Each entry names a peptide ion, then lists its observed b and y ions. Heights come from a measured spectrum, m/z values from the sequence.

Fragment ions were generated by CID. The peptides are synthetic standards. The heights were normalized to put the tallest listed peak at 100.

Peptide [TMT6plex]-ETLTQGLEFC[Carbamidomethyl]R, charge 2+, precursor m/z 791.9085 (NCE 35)
[335.15,4] = y2
[359.21,44] = b1
[362.68,2] = y5(2+)
[391.19,3] = y6(2+)
[460.26,39] = b2
[482.22,59] = y3
[505.74,5] = y8(2+)
[562.28,2] = y9(2+)
[573.34,42] = b3
[611.26,22] = y4
[612.81,1] = y10(2+)
[674.39,28] = b4
[724.34,9] = y5
[781.37,42] = y6
[802.45,24] = b5
[859.47,55] = b6
[909.42,47] = y7
[972.56,46] = b7
[1010.47,45] = y8
[1101.60,100] = b8
[1123.56,25] = y9
[1224.60,57] = y10
[1248.67,17] = b9
[1408.70,12] = b10

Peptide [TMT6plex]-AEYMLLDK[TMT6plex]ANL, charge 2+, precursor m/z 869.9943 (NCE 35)
[301.21,7] = b1
[430.25,24] = b2
[593.31,20] = b3
[655.37,1] = y9(2+)
[674.44,82] = y4
[711.91,64] = b8(2+)
[719.89,5] = y10(2+)
[724.35,32] = b4
[747.43,55] = b9(2+)
[789.47,29] = y5
[804.45,100] = b10(2+)
[837.44,41] = b5
[902.55,20] = y6
[950.52,19] = b6
[1015.63,19] = y7
[1065.55,78] = b7
[1146.68,15] = y8
[1309.74,17] = y9
[1422.81,1] = b8
[1438.78,8] = y10
[1493.84,1] = b9

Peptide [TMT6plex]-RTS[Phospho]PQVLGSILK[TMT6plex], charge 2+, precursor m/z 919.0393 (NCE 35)
[376.28,23] = y1
[386.27,6] = b1
[430.29,3] = y6(2+)
[487.32,4] = b2
[489.36,11] = y2
[543.86,1] = y8(2+)
[546.29,2] = b7(2+)
[574.80,1] = b8(2+)
[592.38,2] = y9(2+)
[602.44,8] = y3
[618.32,3] = b9(2+)
[654.32,3] = b3
[674.86,2] = b10(2+)
[675.88,3] = y10(2+)
[689.48,12] = y4
[726.41,1] = y11(2+)
[731.41,59] = b11(2+)
[746.50,21] = y5
[751.37,2] = b4
[859.58,30] = y6
[879.43,94] = b5
[958.65,9] = y7
[978.50,15] = b6
[1086.71,2] = y8
[1091.58,12] = b7
[1148.60,4] = b8
[1183.76,100] = y9
[1235.63,2] = b9
[1348.72,2] = b10
[1350.76,2] = y10
[1451.81,4] = y11
[1461.80,10] = b11

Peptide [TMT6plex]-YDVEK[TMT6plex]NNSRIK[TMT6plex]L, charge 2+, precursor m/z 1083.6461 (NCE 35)
[393.23,2] = b1
[489.36,5] = y2
[508.26,17] = b2
[602.44,5] = y3
[607.33,4] = b3
[715.96,29] = y8(2+)
[736.37,13] = b4
[758.54,3] = y4
[780.49,3] = y9(2+)
[782.93,8] = b9(2+)
[830.02,100] = y10(2+)
[839.47,4] = b10(2+)
[845.58,8] = y5
[887.53,13] = y11(2+)
[959.62,6] = y6
[1018.10,46] = b11(2+)
[1073.66,7] = y7
[1093.63,3] = b5
[1207.67,5] = b6
[1321.72,6] = b7
[1408.75,1] = b8
[1430.92,14] = y8
[1559.96,5] = y9
[1564.85,4] = b9
[1659.03,12] = y10
[1677.93,3] = b10
[1774.06,5] = y11